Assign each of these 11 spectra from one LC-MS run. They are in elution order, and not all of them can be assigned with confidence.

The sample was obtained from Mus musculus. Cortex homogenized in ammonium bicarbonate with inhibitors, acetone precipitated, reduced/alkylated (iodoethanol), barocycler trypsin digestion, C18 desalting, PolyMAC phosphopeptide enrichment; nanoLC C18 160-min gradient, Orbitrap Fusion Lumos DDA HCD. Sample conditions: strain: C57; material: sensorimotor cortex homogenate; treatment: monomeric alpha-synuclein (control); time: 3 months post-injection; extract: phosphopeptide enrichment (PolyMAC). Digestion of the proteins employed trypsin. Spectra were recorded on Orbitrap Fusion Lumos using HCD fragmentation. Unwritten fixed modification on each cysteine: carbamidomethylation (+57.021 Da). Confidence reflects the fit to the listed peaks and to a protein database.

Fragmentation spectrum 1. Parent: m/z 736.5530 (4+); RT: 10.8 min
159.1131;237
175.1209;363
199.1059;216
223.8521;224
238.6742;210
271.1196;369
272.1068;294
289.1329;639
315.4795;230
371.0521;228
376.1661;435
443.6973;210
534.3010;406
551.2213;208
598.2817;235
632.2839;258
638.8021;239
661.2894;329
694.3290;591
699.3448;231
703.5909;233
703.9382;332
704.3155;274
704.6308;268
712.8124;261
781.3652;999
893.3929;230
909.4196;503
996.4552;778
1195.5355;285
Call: CKSPTSDHVN(deam)GHCT(ph)SPTSQSCSSGKR [45%]; or CKSPTSDHVNGHCTS(ph)PTSQSCSSGKR via the M+1 peak [25%]; or something unlisted [30%]
What each peak is under the best match:
159.1131;237 "none"
175.1209;363 "y1"
199.1059;216 "none"
223.8521;224 "none"
238.6742;210 "none"
271.1196;369 "b2-H2O"
272.1068;294 "b2-NH3"
289.1329;639 "b2"
315.4795;230 "none"
371.0521;228 "none"
376.1661;435 "b3"
443.6973;210 "none"
534.3010;406 "y5"
551.2213;208 "none"
598.2817;235 "none"
632.2839;258 "y12-H2O++"
638.8021;239 "none"
661.2894;329 "b6"
694.3290;591 "y6"
699.3448;231 "none"
703.5909;233 "none"
703.9382;332 "none"
704.3155;274 "none"
704.6308;268 "none"
712.8124;261 "none"
781.3652;999 "y7"
893.3929;230 "none"
909.4196;503 "y8"
996.4552;778 "y9"
1195.5355;285 "none"

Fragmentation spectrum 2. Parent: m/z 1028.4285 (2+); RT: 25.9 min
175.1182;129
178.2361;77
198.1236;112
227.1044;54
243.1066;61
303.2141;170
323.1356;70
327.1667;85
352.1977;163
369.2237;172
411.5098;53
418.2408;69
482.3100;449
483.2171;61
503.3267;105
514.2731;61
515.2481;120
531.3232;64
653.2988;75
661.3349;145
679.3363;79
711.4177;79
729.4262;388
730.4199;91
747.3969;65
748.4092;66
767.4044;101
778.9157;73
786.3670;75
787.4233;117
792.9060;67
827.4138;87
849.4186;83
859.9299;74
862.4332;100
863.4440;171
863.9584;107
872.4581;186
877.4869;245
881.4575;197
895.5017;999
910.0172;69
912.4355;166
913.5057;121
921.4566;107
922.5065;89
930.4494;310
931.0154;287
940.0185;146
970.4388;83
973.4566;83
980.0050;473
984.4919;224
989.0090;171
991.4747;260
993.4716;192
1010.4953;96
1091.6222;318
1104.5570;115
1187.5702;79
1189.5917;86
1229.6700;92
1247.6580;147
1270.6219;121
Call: T(ph)SSKESS(ph)PVPS(ph)PTLDRK [25%]; or T(ph)SSKES(ph)SPVPS(ph)PTLDRK [15%]; or TSSKES(ph)S(ph)PVPS(ph)PTLDRK [10%]; or TSS(ph)KESS(ph)PVPS(ph)PTLDRK [10%]; or something unlisted [40%]
Localization is not certain.
What each peak is under the best match:
175.1182;129 "none"
178.2361;77 "none"
198.1236;112 "none"
227.1044;54 "none"
243.1066;61 "none"
303.2141;170 "y2"
323.1356;70 "none"
327.1667;85 "none"
352.1977;163 "none"
369.2237;172 "none"
411.5098;53 "none"
418.2408;69 "y3"
482.3100;449 "none"
483.2171;61 "none"
503.3267;105 "none"
514.2731;61 "none"
515.2481;120 "b5-H3PO4"
531.3232;64 "y4"
653.2988;75 "none"
661.3349;145 "none"
679.3363;79 "none"
711.4177;79 "y6-H2O"
729.4262;388 "y6"
730.4199;91 "none"
747.3969;65 "none"
748.4092;66 "none"
767.4044;101 "none"
778.9157;73 "none"
786.3670;75 "none"
787.4233;117 "none"
792.9060;67 "none"
827.4138;87 "none"
849.4186;83 "none"
859.9299;74 "none"
862.4332;100 "none"
863.4440;171 "none"
863.9584;107 "none"
872.4581;186 "none"
877.4869;245 "none"
881.4575;197 "none"
895.5017;999 "y8-H3PO4"
910.0172;69 "none"
912.4355;166 "none"
913.5057;121 "none"
921.4566;107 "none"
922.5065;89 "none"
930.4494;310 "none"
931.0154;287 "none"
940.0185;146 "none"
970.4388;83 "none"
973.4566;83 "none"
980.0050;473 "none"
984.4919;224 "none"
989.0090;171 "none"
991.4747;260 "none"
993.4716;192 "y8"
1010.4953;96 "none"
1091.6222;318 "y10-H3PO4"
1104.5570;115 "none"
1187.5702;79 "none"
1189.5917;86 "y10"
1229.6700;92 "none"
1247.6580;147 "none"
1270.6219;121 "none"

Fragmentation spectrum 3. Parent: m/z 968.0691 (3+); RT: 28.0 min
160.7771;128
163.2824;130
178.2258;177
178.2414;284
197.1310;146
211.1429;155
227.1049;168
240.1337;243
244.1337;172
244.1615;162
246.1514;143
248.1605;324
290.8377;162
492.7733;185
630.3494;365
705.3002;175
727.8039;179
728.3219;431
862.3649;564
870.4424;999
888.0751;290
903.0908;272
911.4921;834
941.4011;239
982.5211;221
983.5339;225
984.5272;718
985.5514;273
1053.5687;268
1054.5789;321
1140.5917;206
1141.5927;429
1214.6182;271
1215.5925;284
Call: no reliable match

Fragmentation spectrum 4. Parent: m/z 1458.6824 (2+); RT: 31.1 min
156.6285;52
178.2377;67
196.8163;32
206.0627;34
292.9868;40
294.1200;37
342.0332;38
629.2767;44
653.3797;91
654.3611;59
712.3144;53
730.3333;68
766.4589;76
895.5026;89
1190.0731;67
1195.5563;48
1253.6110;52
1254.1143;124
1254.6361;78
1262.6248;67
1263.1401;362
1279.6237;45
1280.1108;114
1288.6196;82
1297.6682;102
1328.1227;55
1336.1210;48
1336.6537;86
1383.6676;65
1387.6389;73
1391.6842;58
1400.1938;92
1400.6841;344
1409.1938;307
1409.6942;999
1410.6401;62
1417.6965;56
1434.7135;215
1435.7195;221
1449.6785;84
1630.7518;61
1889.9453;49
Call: S(ph)HSPTHTPTPETKPPTEDELHQQIK via the M+1 peak [40%]; or SHS(ph)PTHTPTPETKPPTEDELHQQIK via the M+1 peak [30%]; or SHSPTHT(ph)PTPETKPPTEDELHQQIK via the M+1 peak [10%]; or something unlisted [20%]
Localization is not certain.
What each peak is under the best match:
156.6285;52 "none"
178.2377;67 "none"
196.8163;32 "none"
206.0627;34 "none"
292.9868;40 "none"
294.1200;37 "b3-H3PO4"
342.0332;38 "none"
629.2767;44 "b6-H3PO4"
653.3797;91 "y5"
654.3611;59 "none"
712.3144;53 "none"
730.3333;68 "b7-H3PO4"
766.4589;76 "y6"
895.5026;89 "y7"
1190.0731;67 "none"
1195.5563;48 "none"
1253.6110;52 "y22-H2O++"
1254.1143;124 "y22-NH3++"
1254.6361;78 "none"
1262.6248;67 "y22++"
1263.1401;362 "none"
1279.6237;45 "b23-H3PO4++"
1280.1108;114 "none"
1288.6196;82 "none"
1297.6682;102 "none"
1328.1227;55 "none"
1336.1210;48 "b24-H3PO4++"
1336.6537;86 "none"
1383.6676;65 "b13-H3PO4"
1387.6389;73 "none"
1391.6842;58 "none"
1400.1938;92 "none"
1400.6841;344 "none"
1409.1938;307 "prec-H3PO4++"
1409.6942;999 "prec-H3PO4++ 13C"
1410.6401;62 "none"
1417.6965;56 "y12-NH3"
1434.7135;215 "y12"
1435.7195;221 "y12 13C"
1449.6785;84 "prec-NH3++"
1630.7518;61 "none"
1889.9453;49 "y16"

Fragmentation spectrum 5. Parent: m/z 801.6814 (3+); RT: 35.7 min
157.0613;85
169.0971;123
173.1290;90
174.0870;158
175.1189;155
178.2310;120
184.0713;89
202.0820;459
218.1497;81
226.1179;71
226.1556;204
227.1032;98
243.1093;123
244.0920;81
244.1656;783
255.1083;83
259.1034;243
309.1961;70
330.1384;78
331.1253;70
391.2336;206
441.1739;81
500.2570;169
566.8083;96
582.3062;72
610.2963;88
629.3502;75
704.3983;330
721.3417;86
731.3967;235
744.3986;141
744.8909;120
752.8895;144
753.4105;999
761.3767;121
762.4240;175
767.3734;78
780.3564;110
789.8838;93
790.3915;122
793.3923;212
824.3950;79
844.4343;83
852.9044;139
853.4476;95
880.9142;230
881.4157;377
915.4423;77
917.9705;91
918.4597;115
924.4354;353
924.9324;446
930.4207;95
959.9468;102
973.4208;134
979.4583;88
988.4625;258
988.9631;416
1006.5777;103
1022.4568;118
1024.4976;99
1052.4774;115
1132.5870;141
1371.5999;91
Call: NSGAGASGGS(ph)GSGEN(deam)GRVVSQDFPK [90%]
Monoisotopic mass: 2402.0136 Da; Matched intensity: 45%; Bonds covered: 7 of 24; Residues the ladder does not order: N1-S2, G5-A6, S7-N15, G16-D22, P24-K25
What each peak is:
157.0613;85 "none"
169.0971;123 "none"
173.1290;90 "none"
174.0870;158 "a2"
175.1189;155 "none"
178.2310;120 "none"
184.0713;89 "b2-H2O"
202.0820;459 "b2"
218.1497;81 "none"
226.1179;71 "none"
226.1556;204 "y2-H2O"
227.1032;98 "none"
243.1093;123 "none"
244.0920;81 "none"
244.1656;783 "y2"
255.1083;83 "none"
259.1034;243 "b3"
309.1961;70 "none"
330.1384;78 "b4"
331.1253;70 "int(SQD)"
391.2336;206 "y3"
441.1739;81 "b6-NH3"
500.2570;169 "none"
566.8083;96 "y10++"
582.3062;72 "none"
610.2963;88 "none"
629.3502;75 "none"
704.3983;330 "none"
721.3417;86 "none"
731.3967;235 "none"
744.3986;141 "none"
744.8909;120 "none"
752.8895;144 "none"
753.4105;999 "none"
761.3767;121 "none"
762.4240;175 "none"
767.3734;78 "none"
780.3564;110 "none"
789.8838;93 "none"
790.3915;122 "none"
793.3923;212 "none"
824.3950;79 "none"
844.4343;83 "none"
852.9044;139 "none"
853.4476;95 "none"
880.9142;230 "y18-H3PO4++"
881.4157;377 "y18-H3PO4++ 13C"
915.4423;77 "none"
917.9705;91 "none"
918.4597;115 "none"
924.4354;353 "y19-H3PO4++"
924.9324;446 "y19-H3PO4++ 13C"
930.4207;95 "none"
959.9468;102 "y20-H3PO4++"
973.4208;134 "y19++"
979.4583;88 "none"
988.4625;258 "y21-H3PO4++"
988.9631;416 "y21-H3PO4++ 13C"
1006.5777;103 "none"
1022.4568;118 "none"
1024.4976;99 "none"
1052.4774;115 "y23-H3PO4++"
1132.5870;141 "none"
1371.5999;91 "none"

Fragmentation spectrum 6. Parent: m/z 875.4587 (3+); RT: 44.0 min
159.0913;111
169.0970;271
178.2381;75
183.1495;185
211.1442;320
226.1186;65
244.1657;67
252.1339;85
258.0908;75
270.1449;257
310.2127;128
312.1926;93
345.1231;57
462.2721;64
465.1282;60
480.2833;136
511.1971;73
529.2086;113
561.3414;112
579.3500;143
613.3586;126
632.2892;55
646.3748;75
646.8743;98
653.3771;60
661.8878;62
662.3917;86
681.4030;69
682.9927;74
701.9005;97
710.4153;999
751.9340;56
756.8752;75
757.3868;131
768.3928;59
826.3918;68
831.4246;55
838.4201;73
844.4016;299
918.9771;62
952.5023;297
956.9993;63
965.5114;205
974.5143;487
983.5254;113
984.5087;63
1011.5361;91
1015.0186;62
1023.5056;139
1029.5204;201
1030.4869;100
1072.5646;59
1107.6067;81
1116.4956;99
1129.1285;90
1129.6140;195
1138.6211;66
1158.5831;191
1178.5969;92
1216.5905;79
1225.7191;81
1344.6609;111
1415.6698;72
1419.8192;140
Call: PATPLVPCSTT(ph)PPPPPPRPPSRPK [85%]; or something unlisted [15%]
Monoisotopic mass: 2623.3346 Da; Matched intensity: 54%; Bonds covered: 9 of 23; Residues the ladder does not order: P1-A2, P4-L5, P7-T11, P14-R18, P19-R22, P23-K24
What each peak is:
159.0913;111 "none"
169.0970;271 "b2"
178.2381;75 "none"
183.1495;185 "int(PL-CO)"
211.1442;320 "int(PL)"
226.1186;65 "none"
244.1657;67 "y2"
252.1339;85 "b3-H2O"
258.0908;75 "int(PC)"
270.1449;257 "b3"
310.2127;128 "int(PLV)"
312.1926;93 "int(TPL)"
345.1231;57 "int(PCS)"
462.2721;64 "b5-H2O"
465.1282;60 "none"
480.2833;136 "b5"
511.1971;73 "none"
529.2086;113 "none"
561.3414;112 "b6-H2O"
579.3500;143 "b6"
613.3586;126 "y11++"
632.2892;55 "none"
646.3748;75 "none"
646.8743;98 "none"
653.3771;60 "y12-NH3++"
661.8878;62 "y12++"
662.3917;86 "y12++ 13C"
681.4030;69 "y6"
682.9927;74 "none"
701.9005;97 "y13-NH3++"
710.4153;999 "y13++"
751.9340;56 "y14-H3PO4++"
756.8752;75 "none"
757.3868;131 "none"
768.3928;59 "none"
826.3918;68 "none"
831.4246;55 "none"
838.4201;73 "none"
844.4016;299 "none"
918.9771;62 "none"
952.5023;297 "none"
956.9993;63 "none"
965.5114;205 "none"
974.5143;487 "y18-H3PO4++"
983.5254;113 "none"
984.5087;63 "none"
1011.5361;91 "none"
1015.0186;62 "none"
1023.5056;139 "y18++"
1029.5204;201 "none"
1030.4869;100 "none"
1072.5646;59 "none"
1107.6067;81 "none"
1116.4956;99 "none"
1129.1285;90 "y21-H3PO4++"
1129.6140;195 "none"
1138.6211;66 "none"
1158.5831;191 "none"
1178.5969;92 "none"
1216.5905;79 "none"
1225.7191;81 "y11"
1344.6609;111 "none"
1415.6698;72 "none"
1419.8192;140 "y13"

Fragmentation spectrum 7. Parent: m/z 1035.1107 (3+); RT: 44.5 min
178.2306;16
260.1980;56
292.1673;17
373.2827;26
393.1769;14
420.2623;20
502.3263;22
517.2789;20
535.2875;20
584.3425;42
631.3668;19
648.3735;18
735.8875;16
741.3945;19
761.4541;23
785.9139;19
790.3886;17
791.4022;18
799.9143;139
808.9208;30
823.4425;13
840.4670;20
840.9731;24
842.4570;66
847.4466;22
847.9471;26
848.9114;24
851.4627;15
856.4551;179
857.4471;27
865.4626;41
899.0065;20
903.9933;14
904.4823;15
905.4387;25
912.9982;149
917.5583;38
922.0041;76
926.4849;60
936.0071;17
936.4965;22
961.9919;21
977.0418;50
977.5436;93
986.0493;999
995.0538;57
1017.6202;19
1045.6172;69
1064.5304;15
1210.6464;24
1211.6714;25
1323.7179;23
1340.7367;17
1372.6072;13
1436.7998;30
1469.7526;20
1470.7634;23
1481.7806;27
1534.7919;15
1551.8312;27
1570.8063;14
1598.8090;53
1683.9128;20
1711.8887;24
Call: GGSLGCQTETDPDTQSPPYMGATS(ph)PPKDK via the M+1 peak [35%]; or GGSLGCQTETDPDTQS(ph)PPYMGATSPPKDK via the M+1 peak [10%]; or GGSLGCQTETDPDTQSPPYMGAT(ph)SPPKDK via the M+1 peak [5%]; or something unlisted [50%]
Localization is not certain.
What each peak is under the best match:
178.2306;16 "none"
260.1980;56 "none"
292.1673;17 "none"
373.2827;26 "none"
393.1769;14 "none"
420.2623;20 "none"
502.3263;22 "none"
517.2789;20 "none"
535.2875;20 "none"
584.3425;42 "y5"
631.3668;19 "none"
648.3735;18 "none"
735.8875;16 "none"
741.3945;19 "none"
761.4541;23 "none"
785.9139;19 "none"
790.3886;17 "none"
791.4022;18 "none"
799.9143;139 "none"
808.9208;30 "none"
823.4425;13 "none"
840.4670;20 "none"
840.9731;24 "none"
842.4570;66 "none"
847.4466;22 "none"
847.9471;26 "none"
848.9114;24 "none"
851.4627;15 "none"
856.4551;179 "none"
857.4471;27 "none"
865.4626;41 "none"
899.0065;20 "none"
903.9933;14 "none"
904.4823;15 "none"
905.4387;25 "none"
912.9982;149 "none"
917.5583;38 "none"
922.0041;76 "none"
926.4849;60 "none"
936.0071;17 "none"
936.4965;22 "none"
961.9919;21 "none"
977.0418;50 "none"
977.5436;93 "none"
986.0493;999 "none"
995.0538;57 "none"
1017.6202;19 "none"
1045.6172;69 "none"
1064.5304;15 "none"
1210.6464;24 "none"
1211.6714;25 "none"
1323.7179;23 "none"
1340.7367;17 "none"
1372.6072;13 "none"
1436.7998;30 "none"
1469.7526;20 "none"
1470.7634;23 "none"
1481.7806;27 "none"
1534.7919;15 "none"
1551.8312;27 "none"
1570.8063;14 "none"
1598.8090;53 "none"
1683.9128;20 "none"
1711.8887;24 "none"

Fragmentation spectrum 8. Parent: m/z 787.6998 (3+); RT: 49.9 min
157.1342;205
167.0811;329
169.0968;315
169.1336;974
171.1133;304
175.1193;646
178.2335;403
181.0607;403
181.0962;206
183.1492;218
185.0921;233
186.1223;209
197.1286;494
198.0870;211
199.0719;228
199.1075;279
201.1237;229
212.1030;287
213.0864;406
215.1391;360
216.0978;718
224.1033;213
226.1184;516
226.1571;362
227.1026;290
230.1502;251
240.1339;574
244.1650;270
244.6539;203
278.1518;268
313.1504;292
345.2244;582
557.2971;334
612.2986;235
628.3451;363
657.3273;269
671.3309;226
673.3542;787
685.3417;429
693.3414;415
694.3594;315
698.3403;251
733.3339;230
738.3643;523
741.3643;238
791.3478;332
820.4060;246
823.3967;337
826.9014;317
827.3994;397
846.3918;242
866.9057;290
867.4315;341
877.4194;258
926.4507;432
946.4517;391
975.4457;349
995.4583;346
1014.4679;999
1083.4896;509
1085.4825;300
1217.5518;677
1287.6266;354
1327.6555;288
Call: SQPVPTPVMNKS(ph)PCEAPDGLR via the M+1 peak [98%]
Monoisotopic mass: 2359.0702 Da; Matched intensity: 27%; Bonds covered: 6 of 20; Residues the ladder does not order: S1-Q2, V4-S12, P13-E15, A16-D18, G19-L20
What each peak is:
157.1342;205 "none"
167.0811;329 "none"
169.0968;315 "none"
169.1336;974 "none"
171.1133;304 "none"
175.1193;646 "y1"
178.2335;403 "none"
181.0607;403 "none"
181.0962;206 "none"
183.1492;218 "none"
185.0921;233 "none"
186.1223;209 "none"
197.1286;494 "none"
198.0870;211 "b2-H2O"
199.0719;228 "b2-NH3"
199.1075;279 "none"
201.1237;229 "none"
212.1030;287 "none"
213.0864;406 "none"
215.1391;360 "none"
216.0978;718 "b2"
224.1033;213 "none"
226.1184;516 "none"
226.1571;362 "none"
227.1026;290 "none"
230.1502;251 "none"
240.1339;574 "none"
244.1650;270 "none"
244.6539;203 "none"
278.1518;268 "none"
313.1504;292 "b3"
345.2244;582 "y3"
557.2971;334 "none"
612.2986;235 "none"
628.3451;363 "y6"
657.3273;269 "none"
671.3309;226 "none"
673.3542;787 "b13-H3PO4++"
685.3417;429 "none"
693.3414;415 "none"
694.3594;315 "none"
698.3403;251 "none"
733.3339;230 "none"
738.3643;523 "none"
741.3643;238 "none"
791.3478;332 "none"
820.4060;246 "none"
823.3967;337 "none"
826.9014;317 "y15-H3PO4++"
827.3994;397 "y15-H3PO4++ 13C"
846.3918;242 "none"
866.9057;290 "none"
867.4315;341 "none"
877.4194;258 "y16-H3PO4++"
926.4507;432 "none"
946.4517;391 "none"
975.4457;349 "none"
995.4583;346 "none"
1014.4679;999 "y9"
1083.4896;509 "y10-H3PO4"
1085.4825;300 "none"
1217.5518;677 "none"
1287.6266;354 "none"
1327.6555;288 "none"

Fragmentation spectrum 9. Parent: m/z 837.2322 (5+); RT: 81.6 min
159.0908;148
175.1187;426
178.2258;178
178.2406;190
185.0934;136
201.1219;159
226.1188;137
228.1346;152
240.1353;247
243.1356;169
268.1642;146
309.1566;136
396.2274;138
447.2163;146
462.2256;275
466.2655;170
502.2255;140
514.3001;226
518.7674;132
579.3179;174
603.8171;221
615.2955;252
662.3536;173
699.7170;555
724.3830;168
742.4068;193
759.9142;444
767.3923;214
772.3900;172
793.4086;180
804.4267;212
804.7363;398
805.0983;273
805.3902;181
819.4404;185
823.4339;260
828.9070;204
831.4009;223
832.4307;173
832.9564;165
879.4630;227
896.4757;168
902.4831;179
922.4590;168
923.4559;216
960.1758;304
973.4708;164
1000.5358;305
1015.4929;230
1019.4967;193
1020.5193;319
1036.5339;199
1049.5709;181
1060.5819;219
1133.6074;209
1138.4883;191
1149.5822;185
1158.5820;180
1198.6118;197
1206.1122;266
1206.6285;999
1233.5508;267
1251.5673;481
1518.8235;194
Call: ATHHPAPGPGLLGPPSAIPGLQNQQLLGERVEEHS(ph)PLER via the M+2 peak [80%]; or ATHHPAPGPGLLGPPS(ph)AIPGLQNQQLLGERVEEHSPLER via the M+2 peak [10%]
Localization is not certain.
What each peak is under the best match:
159.0908;148 "none"
175.1187;426 "y1"
178.2258;178 "none"
178.2406;190 "none"
185.0934;136 "none"
201.1219;159 "none"
226.1188;137 "int(APG)"
228.1346;152 "none"
240.1353;247 "none"
243.1356;169 "none"
268.1642;146 "int(PGL)"
309.1566;136 "int(PGPG)"
396.2274;138 "none"
447.2163;146 "b4"
462.2256;275 "b10++"
466.2655;170 "int(PPSAI)"
502.2255;140 "none"
514.3001;226 "y4"
518.7674;132 "b11++"
579.3179;174 "none"
603.8171;221 "b13++"
615.2955;252 "b6"
662.3536;173 "none"
699.7170;555 "none"
724.3830;168 "none"
742.4068;193 "none"
759.9142;444 "none"
767.3923;214 "none"
772.3900;172 "none"
793.4086;180 "none"
804.4267;212 "none"
804.7363;398 "y20+++"
805.0983;273 "none"
805.3902;181 "none"
819.4404;185 "none"
823.4339;260 "y14-H3PO4++"
828.9070;204 "none"
831.4009;223 "none"
832.4307;173 "none"
832.9564;165 "none"
879.4630;227 "none"
896.4757;168 "none"
902.4831;179 "none"
922.4590;168 "none"
923.4559;216 "b10"
960.1758;304 "none"
973.4708;164 "none"
1000.5358;305 "none"
1015.4929;230 "none"
1019.4967;193 "none"
1020.5193;319 "none"
1036.5339;199 "b11"
1049.5709;181 "none"
1060.5819;219 "none"
1133.6074;209 "none"
1138.4883;191 "none"
1149.5822;185 "none"
1158.5820;180 "none"
1198.6118;197 "none"
1206.1122;266 "y21-H3PO4++"
1206.6285;999 "b13"
1233.5508;267 "none"
1251.5673;481 "none"
1518.8235;194 "none"

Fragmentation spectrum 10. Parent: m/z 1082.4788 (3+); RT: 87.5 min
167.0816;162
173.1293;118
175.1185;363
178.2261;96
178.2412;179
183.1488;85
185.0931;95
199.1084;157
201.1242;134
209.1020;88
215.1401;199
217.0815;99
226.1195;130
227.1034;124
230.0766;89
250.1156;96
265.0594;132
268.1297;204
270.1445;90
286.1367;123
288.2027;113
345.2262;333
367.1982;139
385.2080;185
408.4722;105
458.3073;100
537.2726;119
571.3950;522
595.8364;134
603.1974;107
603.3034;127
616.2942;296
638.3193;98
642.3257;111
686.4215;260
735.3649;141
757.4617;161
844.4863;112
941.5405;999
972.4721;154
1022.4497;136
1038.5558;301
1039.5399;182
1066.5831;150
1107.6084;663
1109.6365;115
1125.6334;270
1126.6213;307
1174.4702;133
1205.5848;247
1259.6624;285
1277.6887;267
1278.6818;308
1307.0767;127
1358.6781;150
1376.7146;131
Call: DTS(ph)SNDIN(deam)GGVEPTPSTVSTPS(ph)PSADLLGLR [35%]; or DTS(ph)SN(deam)DINGGVEPTPSTVSTPS(ph)PSADLLGLR [35%]; or something unlisted [30%]
What each peak is under the best match:
167.0816;162 "none"
173.1293;118 "none"
175.1185;363 "y1"
178.2261;96 "none"
178.2412;179 "none"
183.1488;85 "none"
185.0931;95 "none"
199.1084;157 "none"
201.1242;134 "none"
209.1020;88 "none"
215.1401;199 "none"
217.0815;99 "b2"
226.1195;130 "none"
227.1034;124 "none"
230.0766;89 "int(N(deam)GG)"
250.1156;96 "none"
265.0594;132 "none"
268.1297;204 "none"
270.1445;90 "none"
286.1367;123 "none"
288.2027;113 "y2"
345.2262;333 "y3"
367.1982;139 "none"
385.2080;185 "int(PSTV)"
408.4722;105 "none"
458.3073;100 "y4"
537.2726;119 "none"
571.3950;522 "y5"
595.8364;134 "none"
603.1974;107 "none"
603.3034;127 "y11++"
616.2942;296 "none"
638.3193;98 "none"
642.3257;111 "none"
686.4215;260 "y6"
735.3649;141 "none"
757.4617;161 "y7"
844.4863;112 "y8"
941.5405;999 "y9"
972.4721;154 "none"
1022.4497;136 "none"
1038.5558;301 "none"
1039.5399;182 "none"
1066.5831;150 "none"
1107.6084;663 "y11-H3PO4"
1109.6365;115 "none"
1125.6334;270 "none"
1126.6213;307 "none"
1174.4702;133 "none"
1205.5848;247 "y11"
1259.6624;285 "none"
1277.6887;267 "none"
1278.6818;308 "none"
1307.0767;127 "none"
1358.6781;150 "none"
1376.7146;131 "none"

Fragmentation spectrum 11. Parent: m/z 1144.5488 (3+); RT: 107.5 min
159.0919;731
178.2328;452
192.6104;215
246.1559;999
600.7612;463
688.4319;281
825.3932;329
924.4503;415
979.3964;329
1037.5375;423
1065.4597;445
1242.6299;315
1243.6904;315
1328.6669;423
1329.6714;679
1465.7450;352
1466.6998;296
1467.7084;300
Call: LSWGTENLDNVALSSS(ph)PIHSGFLVSFMVDAR via the M+2 peak [35%]; or LSWGTENLDNVALSS(ph)SPIHSGFLVSFMVDAR via the M+2 peak [10%]; or LSWGTENLDNVALS(ph)SSPIHSGFLVSFMVDAR via the M+2 peak [10%]; or something unlisted [45%]
Localization is not certain.
What each peak is under the best match:
159.0919;731 "imm. W"
178.2328;452 "none"
192.6104;215 "none"
246.1559;999 "y2"
600.7612;463 "none"
688.4319;281 "none"
825.3932;329 "y7"
924.4503;415 "y8"
979.3964;329 "none"
1037.5375;423 "y9"
1065.4597;445 "none"
1242.6299;315 "none"
1243.6904;315 "none"
1328.6669;423 "y12"
1329.6714;679 "y25-H3PO4++"
1465.7450;352 "y13"
1466.6998;296 "none"
1467.7084;300 "none"